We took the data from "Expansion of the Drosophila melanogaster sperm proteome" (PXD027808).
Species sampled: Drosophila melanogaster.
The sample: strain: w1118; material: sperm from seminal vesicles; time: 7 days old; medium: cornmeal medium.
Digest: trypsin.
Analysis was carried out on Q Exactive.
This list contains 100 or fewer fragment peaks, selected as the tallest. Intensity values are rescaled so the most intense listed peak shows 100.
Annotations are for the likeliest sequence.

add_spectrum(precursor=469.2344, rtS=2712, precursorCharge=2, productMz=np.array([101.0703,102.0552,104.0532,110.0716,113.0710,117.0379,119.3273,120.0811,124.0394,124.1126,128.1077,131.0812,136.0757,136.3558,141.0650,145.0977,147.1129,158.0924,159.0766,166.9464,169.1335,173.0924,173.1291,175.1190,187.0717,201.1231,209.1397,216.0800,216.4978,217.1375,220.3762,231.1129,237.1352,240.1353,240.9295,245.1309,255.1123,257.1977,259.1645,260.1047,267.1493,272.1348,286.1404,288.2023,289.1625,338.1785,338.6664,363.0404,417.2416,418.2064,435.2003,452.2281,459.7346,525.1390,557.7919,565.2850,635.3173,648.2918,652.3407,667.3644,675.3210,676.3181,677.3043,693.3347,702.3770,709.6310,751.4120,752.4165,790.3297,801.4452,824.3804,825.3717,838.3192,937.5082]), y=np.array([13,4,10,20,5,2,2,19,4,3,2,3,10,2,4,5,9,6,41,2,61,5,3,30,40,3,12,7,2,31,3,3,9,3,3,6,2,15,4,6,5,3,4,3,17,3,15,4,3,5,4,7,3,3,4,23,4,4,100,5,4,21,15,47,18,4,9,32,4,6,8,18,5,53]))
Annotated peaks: y5 at 693.3347, a2 at 217.1375, y1 at 175.1190, immonium F at 120.0811, y2 at 289.1625, immonium Q at 101.0703, immonium M at 104.0532, y6 at 824.3804, b2 at 245.1309, y1-NH3 at 158.0924, y3 at 418.2064, y5-H2O at 675.3210, immonium E at 102.0552, y2-NH3 at 272.1348
Peptide matches:
  LMQFENR: 90%
Modified residues: none; Theoretical neutral mass: 936.4487 Da; Matched intensity: 23%; Bond coverage: 5 of 6; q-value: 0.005; Neutral mass: 936.454 Da; Order not shown by the fragments: Q3-F4